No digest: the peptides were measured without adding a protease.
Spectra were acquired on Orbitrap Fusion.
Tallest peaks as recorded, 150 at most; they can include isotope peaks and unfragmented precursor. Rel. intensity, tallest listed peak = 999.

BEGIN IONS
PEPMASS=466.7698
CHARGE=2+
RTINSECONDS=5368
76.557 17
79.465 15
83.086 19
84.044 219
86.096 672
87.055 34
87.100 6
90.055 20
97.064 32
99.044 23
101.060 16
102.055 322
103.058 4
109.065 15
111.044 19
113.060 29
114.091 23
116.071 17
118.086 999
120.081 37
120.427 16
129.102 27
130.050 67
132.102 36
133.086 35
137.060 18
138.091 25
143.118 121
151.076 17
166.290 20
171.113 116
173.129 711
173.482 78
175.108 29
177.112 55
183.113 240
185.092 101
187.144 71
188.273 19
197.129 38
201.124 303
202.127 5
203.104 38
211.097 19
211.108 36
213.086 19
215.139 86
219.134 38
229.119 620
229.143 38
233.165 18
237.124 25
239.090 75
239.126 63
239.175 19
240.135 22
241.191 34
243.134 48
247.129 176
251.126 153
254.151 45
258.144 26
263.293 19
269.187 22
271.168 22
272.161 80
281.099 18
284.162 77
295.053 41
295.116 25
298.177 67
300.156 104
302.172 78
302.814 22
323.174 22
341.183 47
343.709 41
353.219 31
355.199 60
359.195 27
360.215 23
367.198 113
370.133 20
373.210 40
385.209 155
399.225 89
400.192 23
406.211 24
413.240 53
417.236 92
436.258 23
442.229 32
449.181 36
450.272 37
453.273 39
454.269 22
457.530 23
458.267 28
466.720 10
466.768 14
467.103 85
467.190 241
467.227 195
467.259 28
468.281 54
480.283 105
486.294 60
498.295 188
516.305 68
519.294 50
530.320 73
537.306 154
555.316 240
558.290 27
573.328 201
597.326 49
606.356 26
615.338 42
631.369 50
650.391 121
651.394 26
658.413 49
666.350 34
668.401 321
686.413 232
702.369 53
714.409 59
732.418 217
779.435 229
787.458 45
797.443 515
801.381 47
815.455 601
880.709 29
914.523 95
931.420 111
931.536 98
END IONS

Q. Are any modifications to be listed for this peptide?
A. None.

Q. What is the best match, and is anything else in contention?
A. SLTTLGLEV (99%)

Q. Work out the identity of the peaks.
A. 118.086 [y(1)], 173.129 [a(2)], 86.096 [imm. L/I], 229.119 [y(2)-H2O], 815.455 [b(8)], 797.443 [b(8)-H2O], 102.055 [imm. E], 668.401 [b(7)-H2O], 201.124 [b(2)], 555.316 [b(6)-H2O], 183.113 [b(2)-H2O], 686.413 [b(7)], 84.044 [imm. E-H2O], 732.418 [y(7)], 573.328 [b(6)], 498.295 [b(5)-H2O], 247.129 [y(2)], 385.209 [b(4)-H2O], 143.118 [LG-CO internal], 171.113 [LG internal], 300.156 [GLE internal], 185.092 [TT-H2O internal], 417.236 [y(4)], 399.225 [y(4)-H2O], 215.139 [LT internal], 272.161 [TLG internal], 302.172 [b(3)], 284.162 [b(3)-H2O], 530.320 [y(5)], 187.144 [LT-CO internal], 516.305 [b(5)], 714.409 [y(7)-H2O], 413.240 [LGLE internal], 631.369 [y(6)], 658.413 [a(7)], 243.134 [LE internal], 254.151 [TLG-H2O internal], 787.458 [a(8)], 373.210 [TTLG internal], 203.104 [TT internal], 197.129 [LT-H2O internal], 175.108 [TT-CO internal], 360.215 [y(3)], 466.768 [precursor++], 87.100 [imm. L/I 13C], 202.127 [b(2) 13C], 103.058 [imm. E 13C]

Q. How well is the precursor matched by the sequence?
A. Error in ppm: +2.6 (calculated m/z 466.7686).

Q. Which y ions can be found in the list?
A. y1, y2, y3, y4, y5, y6 and y7.

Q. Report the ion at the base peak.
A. The ion y(1) gives the peak at m/z 118.086; it corresponds to the last residue (V), charge 1+.